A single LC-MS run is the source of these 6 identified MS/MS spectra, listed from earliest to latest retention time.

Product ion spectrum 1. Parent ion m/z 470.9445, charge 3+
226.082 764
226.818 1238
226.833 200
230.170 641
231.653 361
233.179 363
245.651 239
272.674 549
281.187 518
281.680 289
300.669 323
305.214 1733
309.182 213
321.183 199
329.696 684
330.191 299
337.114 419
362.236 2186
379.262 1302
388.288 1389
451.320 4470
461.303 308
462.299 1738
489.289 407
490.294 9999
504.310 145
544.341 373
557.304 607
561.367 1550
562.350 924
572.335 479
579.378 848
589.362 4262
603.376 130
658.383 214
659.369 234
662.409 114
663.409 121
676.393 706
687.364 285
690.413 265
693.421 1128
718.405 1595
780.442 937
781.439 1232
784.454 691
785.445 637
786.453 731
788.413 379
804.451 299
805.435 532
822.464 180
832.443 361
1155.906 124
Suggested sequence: [+304.2071]-GQVENQK[+304.2071] [firm]
Monoisotopic mass: 1409.8124 Da; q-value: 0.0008
Annotation:
226.082 764 "unassigned"
226.818 1238 "unassigned"
226.833 200 "unassigned"
230.170 641 "unassigned"
231.653 361 "unassigned"
233.179 363 "unassigned"
245.651 239 "unassigned"
272.674 549 "unassigned"
281.187 518 "unassigned"
281.680 289 "y2-17^2"
300.669 323 "unassigned"
305.214 1733 "whole tag"
309.182 213 "unassigned"
321.183 199 "unassigned"
329.696 684 "unassigned"
330.191 299 "unassigned"
337.114 419 "unassigned"
362.236 2186 "b1"
379.262 1302 "unassigned"
388.288 1389 "unassigned"
451.320 4470 "y1"
461.303 308 "unassigned"
462.299 1738 "a2"
489.289 407 "unassigned"
490.294 9999 "b2"
504.310 145 "unassigned"
544.341 373 "unassigned"
557.304 607 "unassigned"
561.367 1550 "a3"
562.350 924 "y2-17"
572.335 479 "b3-17"
579.378 848 "y2"
589.362 4262 "b3"
603.376 130 "unassigned"
658.383 214 "unassigned"
659.369 234 "unassigned"
662.409 114 "unassigned"
663.409 121 "unassigned"
676.393 706 "y3-17"
687.364 285 "unassigned"
690.413 265 "a4"
693.421 1128 "y3"
718.405 1595 "b4"
780.442 937 "unassigned"
781.439 1232 "unassigned"
784.454 691 "unassigned"
785.445 637 "unassigned"
786.453 731 "unassigned"
788.413 379 "unassigned"
804.451 299 "y4-18"
805.435 532 "y4-17"
822.464 180 "y4"
832.443 361 "b5"
1155.906 124 "unassigned"

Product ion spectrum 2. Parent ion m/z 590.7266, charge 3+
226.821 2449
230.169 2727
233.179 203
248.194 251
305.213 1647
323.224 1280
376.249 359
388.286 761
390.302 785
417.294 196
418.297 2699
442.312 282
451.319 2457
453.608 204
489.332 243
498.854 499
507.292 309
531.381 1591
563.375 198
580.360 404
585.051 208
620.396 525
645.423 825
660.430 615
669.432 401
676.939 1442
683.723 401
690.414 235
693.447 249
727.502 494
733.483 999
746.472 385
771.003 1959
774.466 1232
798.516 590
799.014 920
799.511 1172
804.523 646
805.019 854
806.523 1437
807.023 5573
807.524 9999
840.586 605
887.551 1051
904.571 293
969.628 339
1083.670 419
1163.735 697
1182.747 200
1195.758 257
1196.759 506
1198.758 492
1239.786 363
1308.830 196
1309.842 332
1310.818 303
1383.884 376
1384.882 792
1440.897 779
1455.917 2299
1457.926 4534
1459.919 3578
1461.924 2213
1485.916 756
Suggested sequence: [+304.2071]-ILNELK[+304.2071]K[+304.2071] [good] or [+304.2071]-LLNELK[+304.2071]K[+304.2071] [speculative]
The sequence fits with Ile and with Leu.
Monoisotopic mass: 1769.1596 Da
Annotation (first sequence):
226.821 2449 "unassigned"
230.169 2727 "unassigned"
233.179 203 "unassigned"
248.194 251 "unassigned"
305.213 1647 "whole tag"
323.224 1280 "unassigned"
376.249 359 "unassigned"
388.286 761 "unassigned"
390.302 785 "a1"
417.294 196 "unassigned"
418.297 2699 "b1"
442.312 282 "y2^2"
451.319 2457 "y1"
453.608 204 "unassigned"
489.332 243 "unassigned"
498.854 499 "y3^2"
507.292 309 "unassigned"
531.381 1591 "b2"
563.375 198 "y4^2"
580.360 404 "unassigned"
585.051 208 "precursor-17^3"
620.396 525 "y5^2"
645.423 825 "b3"
660.430 615 "b6^2"
669.432 401 "unassigned"
676.939 1442 "y6^2"
683.723 401 "unassigned"
690.414 235 "unassigned"
693.447 249 "unassigned"
727.502 494 "unassigned"
733.483 999 "unassigned"
746.472 385 "a4"
771.003 1959 "unassigned"
774.466 1232 "b4"
798.516 590 "unassigned"
799.014 920 "unassigned"
799.511 1172 "unassigned"
804.523 646 "unassigned"
805.019 854 "unassigned"
806.523 1437 "unassigned"
807.023 5573 "unassigned"
807.524 9999 "unassigned"
840.586 605 "unassigned"
887.551 1051 "b5"
904.571 293 "unassigned"
969.628 339 "unassigned"
1083.670 419 "unassigned"
1163.735 697 "unassigned"
1182.747 200 "unassigned"
1195.758 257 "unassigned"
1196.759 506 "unassigned"
1198.758 492 "unassigned"
1239.786 363 "y5"
1308.830 196 "unassigned"
1309.842 332 "unassigned"
1310.818 303 "unassigned"
1383.884 376 "unassigned"
1384.882 792 "unassigned"
1440.897 779 "unassigned"
1455.917 2299 "unassigned"
1457.926 4534 "unassigned"
1459.919 3578 "unassigned"
1461.924 2213 "unassigned"
1485.916 756 "unassigned"

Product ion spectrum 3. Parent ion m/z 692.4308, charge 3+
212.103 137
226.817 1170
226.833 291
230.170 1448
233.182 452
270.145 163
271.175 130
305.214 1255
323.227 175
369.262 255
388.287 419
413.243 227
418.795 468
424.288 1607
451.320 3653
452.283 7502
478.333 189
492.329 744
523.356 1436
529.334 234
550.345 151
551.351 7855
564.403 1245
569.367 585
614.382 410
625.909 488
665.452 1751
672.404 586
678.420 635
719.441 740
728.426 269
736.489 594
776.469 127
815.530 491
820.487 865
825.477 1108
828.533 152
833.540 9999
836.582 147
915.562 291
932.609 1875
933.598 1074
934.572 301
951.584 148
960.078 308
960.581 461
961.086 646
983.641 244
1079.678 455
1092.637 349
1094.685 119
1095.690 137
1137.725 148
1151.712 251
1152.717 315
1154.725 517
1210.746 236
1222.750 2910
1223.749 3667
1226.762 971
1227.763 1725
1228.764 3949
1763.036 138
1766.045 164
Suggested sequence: [+304.2071]-K[+304.2071]VFPGLPNYK[+304.2071] [good]
Monoisotopic mass: 2074.2761 Da; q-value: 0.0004
Annotation:
212.103 137 "unassigned"
226.817 1170 "unassigned"
226.833 291 "unassigned"
230.170 1448 "unassigned"
233.182 452 "unassigned"
270.145 163 "unassigned"
271.175 130 "unassigned"
305.214 1255 "whole tag"
323.227 175 "unassigned"
369.262 255 "b1^2"
388.287 419 "unassigned"
413.243 227 "y4^2"
418.795 468 "b2^2"
424.288 1607 "unassigned"
451.320 3653 "y1"
452.283 7502 "unassigned"
478.333 189 "unassigned"
492.329 744 "b3^2"
523.356 1436 "unassigned"
529.334 234 "unassigned"
550.345 151 "unassigned"
551.351 7855 "unassigned"
564.403 1245 "unassigned"
569.367 585 "b5^2"
614.382 410 "y2"
625.909 488 "b6^2"
665.452 1751 "unassigned"
672.404 586 "unassigned"
678.420 635 "unassigned"
719.441 740 "unassigned"
728.426 269 "y3"
736.489 594 "unassigned"
776.469 127 "unassigned"
815.530 491 "unassigned"
820.487 865 "unassigned"
825.477 1108 "y4"
828.533 152 "unassigned"
833.540 9999 "unassigned"
836.582 147 "b2"
915.562 291 "unassigned"
932.609 1875 "unassigned"
933.598 1074 "unassigned"
934.572 301 "unassigned"
951.584 148 "unassigned"
960.078 308 "unassigned"
960.581 461 "unassigned"
961.086 646 "unassigned"
983.641 244 "unassigned"
1079.678 455 "unassigned"
1092.637 349 "y7"
1094.685 119 "unassigned"
1095.690 137 "unassigned"
1137.725 148 "b5"
1151.712 251 "unassigned"
1152.717 315 "unassigned"
1154.725 517 "unassigned"
1210.746 236 "unassigned"
1222.750 2910 "unassigned"
1223.749 3667 "unassigned"
1226.762 971 "unassigned"
1227.763 1725 "unassigned"
1228.764 3949 "unassigned"
1763.036 138 "unassigned"
1766.045 164 "unassigned"
Probably mixed in: [+304.2071]-FVPATLK[+304.2071] [z=2] - 551.351 = b2; 564.403 = y2; 665.452 = y3; 719.441 = b4; 736.489 = y4; 820.487 = b5; 833.540 = y5; 932.609 = y6

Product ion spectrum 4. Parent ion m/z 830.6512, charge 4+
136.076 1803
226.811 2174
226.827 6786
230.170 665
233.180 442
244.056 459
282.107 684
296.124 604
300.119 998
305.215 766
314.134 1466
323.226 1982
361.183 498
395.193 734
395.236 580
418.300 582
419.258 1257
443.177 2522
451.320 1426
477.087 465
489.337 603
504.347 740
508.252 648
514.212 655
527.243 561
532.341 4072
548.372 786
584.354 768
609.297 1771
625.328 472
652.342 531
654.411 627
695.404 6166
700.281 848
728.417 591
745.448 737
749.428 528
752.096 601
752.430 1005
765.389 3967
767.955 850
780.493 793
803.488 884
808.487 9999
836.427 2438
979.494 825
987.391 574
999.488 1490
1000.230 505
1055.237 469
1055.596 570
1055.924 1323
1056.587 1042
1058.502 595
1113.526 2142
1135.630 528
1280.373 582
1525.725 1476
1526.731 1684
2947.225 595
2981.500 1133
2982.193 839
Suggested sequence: [+304.2071]-NIYLPTDEAADDATPDSINYAGVTFADR [good]
Monoisotopic mass: 3318.5853 Da; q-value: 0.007
Annotation:
136.076 1803 "Imm-Y"
226.811 2174 "unassigned"
226.827 6786 "unassigned"
230.170 665 "unassigned"
233.180 442 "unassigned"
244.056 459 "unassigned"
282.107 684 "PDS-18 internal"
296.124 604 "PTD-18 internal"
300.119 998 "PDS internal"
305.215 766 "whole tag"
314.134 1466 "PTD internal"
323.226 1982 "unassigned"
361.183 498 "y3"
395.193 734 "unassigned"
395.236 580 "unassigned"
418.300 582 "unassigned"
419.258 1257 "b1"
443.177 2522 "PTDE internal"
451.320 1426 "unassigned"
477.087 465 "unassigned"
489.337 603 "unassigned"
504.347 740 "a2"
508.252 648 "y4"
514.212 655 "PTDEA internal"
527.243 561 "PDSIN internal"
532.341 4072 "b2"
548.372 786 "unassigned"
584.354 768 "unassigned"
609.297 1771 "y5"
625.328 472 "unassigned"
652.342 531 "unassigned"
654.411 627 "unassigned"
695.404 6166 "b3"
700.281 848 "unassigned"
728.417 591 "unassigned"
745.448 737 "unassigned"
749.428 528 "unassigned"
752.096 601 "unassigned"
752.430 1005 "unassigned"
765.389 3967 "y7"
767.955 850 "unassigned"
780.493 793 "a4"
803.488 884 "unassigned"
808.487 9999 "b4"
836.427 2438 "y8"
979.494 825 "unassigned"
987.391 574 "unassigned"
999.488 1490 "y9"
1000.230 505 "unassigned"
1055.237 469 "unassigned"
1055.596 570 "unassigned"
1055.924 1323 "unassigned"
1056.587 1042 "unassigned"
1058.502 595 "unassigned"
1113.526 2142 "y10"
1135.630 528 "unassigned"
1280.373 582 "unassigned"
1525.725 1476 "y14"
1526.731 1684 "y14 13C"
2947.225 595 "unassigned"
2981.500 1133 "unassigned"
2982.193 839 "unassigned"

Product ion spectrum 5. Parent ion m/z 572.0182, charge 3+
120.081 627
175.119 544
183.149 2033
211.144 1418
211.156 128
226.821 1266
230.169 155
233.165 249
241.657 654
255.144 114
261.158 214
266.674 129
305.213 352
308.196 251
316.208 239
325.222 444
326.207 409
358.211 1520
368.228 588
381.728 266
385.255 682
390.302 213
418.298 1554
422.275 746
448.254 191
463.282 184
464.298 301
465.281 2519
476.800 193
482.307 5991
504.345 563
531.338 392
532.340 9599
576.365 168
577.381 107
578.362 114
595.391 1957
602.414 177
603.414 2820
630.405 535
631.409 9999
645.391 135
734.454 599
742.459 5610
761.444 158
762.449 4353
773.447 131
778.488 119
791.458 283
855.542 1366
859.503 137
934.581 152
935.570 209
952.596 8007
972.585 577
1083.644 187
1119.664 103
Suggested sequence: [+304.2071]-LNVMPIFLPPLR [firm]
Monoisotopic mass: 1713.0336 Da; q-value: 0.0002
Annotation:
120.081 627 "Imm-F"
175.119 544 "y1"
183.149 2033 "PI-28 internal"
211.144 1418 "PI internal"
211.156 128 "unassigned"
226.821 1266 "unassigned"
230.169 155 "unassigned"
233.165 249 "IF-28 internal"
241.657 654 "y4^2"
255.144 114 "unassigned"
261.158 214 "IF internal"
266.674 129 "unassigned"
305.213 352 "whole tag"
308.196 251 "LPP internal"
316.208 239 "unassigned"
325.222 444 "unassigned"
326.207 409 "unassigned"
358.211 1520 "PIF internal"
368.228 588 "y3-17"
381.728 266 "unassigned"
385.255 682 "y3"
390.302 213 "a1"
418.298 1554 "b1"
422.275 746 "unassigned"
448.254 191 "unassigned"
463.282 184 "unassigned"
464.298 301 "y4-18"
465.281 2519 "y4-17"
476.800 193 "y8^2"
482.307 5991 "y4"
504.345 563 "a2"
531.338 392 "unassigned"
532.340 9599 "b2"
576.365 168 "unassigned"
577.381 107 "unassigned"
578.362 114 "y5-17"
595.391 1957 "y5"
602.414 177 "unassigned"
603.414 2820 "a3"
630.405 535 "unassigned"
631.409 9999 "b3"
645.391 135 "unassigned"
734.454 599 "a4"
742.459 5610 "y6"
761.444 158 "unassigned"
762.449 4353 "b4"
773.447 131 "unassigned"
778.488 119 "unassigned"
791.458 283 "unassigned"
855.542 1366 "y7"
859.503 137 "b5"
934.581 152 "unassigned"
935.570 209 "y8-17"
952.596 8007 "y8"
972.585 577 "b6"
1083.644 187 "y9"
1119.664 103 "unassigned"

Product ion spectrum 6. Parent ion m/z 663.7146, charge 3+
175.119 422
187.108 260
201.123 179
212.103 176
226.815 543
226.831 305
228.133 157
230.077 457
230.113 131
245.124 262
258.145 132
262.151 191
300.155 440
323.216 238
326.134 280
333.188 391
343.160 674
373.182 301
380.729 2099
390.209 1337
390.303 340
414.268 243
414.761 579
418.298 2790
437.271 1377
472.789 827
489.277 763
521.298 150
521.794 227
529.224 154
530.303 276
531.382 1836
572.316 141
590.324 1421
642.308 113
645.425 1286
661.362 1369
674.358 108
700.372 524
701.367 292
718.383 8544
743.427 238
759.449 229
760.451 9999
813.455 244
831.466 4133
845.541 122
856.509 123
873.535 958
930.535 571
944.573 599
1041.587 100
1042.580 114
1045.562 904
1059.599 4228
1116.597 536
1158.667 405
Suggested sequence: [+304.2071]-ILNDLADVLGATVGASR [firm]
Monoisotopic mass: 1988.1227 Da; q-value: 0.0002
Annotation:
175.119 422 "y1"
187.108 260 "unassigned"
201.123 179 "TV internal"
212.103 176 "GAT-18 internal"
226.815 543 "unassigned"
226.831 305 "unassigned"
228.133 157 "LN internal"
230.077 457 "ND internal"
230.113 131 "GAT internal"
245.124 262 "y2-17"
258.145 132 "TVG internal"
262.151 191 "y2"
300.155 440 "DLA internal"
323.216 238 "unassigned"
326.134 280 "unassigned"
333.188 391 "y3"
343.160 674 "LND internal"
373.182 301 "y4-17"
380.729 2099 "unassigned"
390.209 1337 "y4"
390.303 340 "a1"
414.268 243 "unassigned"
414.761 579 "unassigned"
418.298 2790 "b1"
437.271 1377 "unassigned"
472.789 827 "unassigned"
489.277 763 "y5"
521.298 150 "unassigned"
521.794 227 "unassigned"
529.224 154 "unassigned"
530.303 276 "unassigned"
531.382 1836 "b2"
572.316 141 "y6-18"
590.324 1421 "y6"
642.308 113 "unassigned"
645.425 1286 "b3"
661.362 1369 "y7"
674.358 108 "unassigned"
700.372 524 "y8-18"
701.367 292 "unassigned"
718.383 8544 "y8"
743.427 238 "b4-17"
759.449 229 "unassigned"
760.451 9999 "b4"
813.455 244 "y9-18"
831.466 4133 "y9"
845.541 122 "a5"
856.509 123 "b5-17"
873.535 958 "b5"
930.535 571 "y10"
944.573 599 "b6"
1041.587 100 "b7-18"
1042.580 114 "b7-17"
1045.562 904 "y11"
1059.599 4228 "b7"
1116.597 536 "y12"
1158.667 405 "b8"

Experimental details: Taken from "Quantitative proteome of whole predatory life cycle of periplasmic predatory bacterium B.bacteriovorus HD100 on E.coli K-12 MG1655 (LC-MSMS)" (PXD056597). The origin of the sample is Bdellovibrio bacteriovorus HD100. Protease: trypsin. Spectrometer: Orbitrap Fusion Lumos.